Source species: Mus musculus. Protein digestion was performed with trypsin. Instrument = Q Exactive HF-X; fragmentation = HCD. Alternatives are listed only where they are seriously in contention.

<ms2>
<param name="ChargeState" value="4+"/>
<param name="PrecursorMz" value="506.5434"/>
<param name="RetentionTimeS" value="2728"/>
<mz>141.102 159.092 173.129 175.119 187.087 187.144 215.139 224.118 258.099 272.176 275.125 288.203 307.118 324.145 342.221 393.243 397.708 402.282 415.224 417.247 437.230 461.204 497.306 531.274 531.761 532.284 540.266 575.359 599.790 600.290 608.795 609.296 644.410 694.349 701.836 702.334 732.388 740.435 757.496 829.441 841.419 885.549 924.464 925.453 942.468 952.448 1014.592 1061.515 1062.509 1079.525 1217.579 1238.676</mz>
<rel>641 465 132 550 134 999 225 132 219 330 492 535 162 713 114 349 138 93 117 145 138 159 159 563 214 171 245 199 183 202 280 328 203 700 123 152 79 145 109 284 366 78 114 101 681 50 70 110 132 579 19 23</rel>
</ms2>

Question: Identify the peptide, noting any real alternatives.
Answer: TLESLKLSHEQLLEVKR
Conf.: firm
Could also be: n/a

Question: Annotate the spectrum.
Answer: y1 (175.119), a2 (187.144), b2 (215.139), b7^2+ (393.243), y3 (402.282), y5 (644.410), y12^2+ (740.435), y6 (757.496), y7 (885.549), y8 (1014.592), y10 (1238.676)

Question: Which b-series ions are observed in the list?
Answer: b2 and b7.

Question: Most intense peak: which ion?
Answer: The identity of the m/z 187.144 peak is a2: the first 2 residues (TL), charge 1+, minus CO.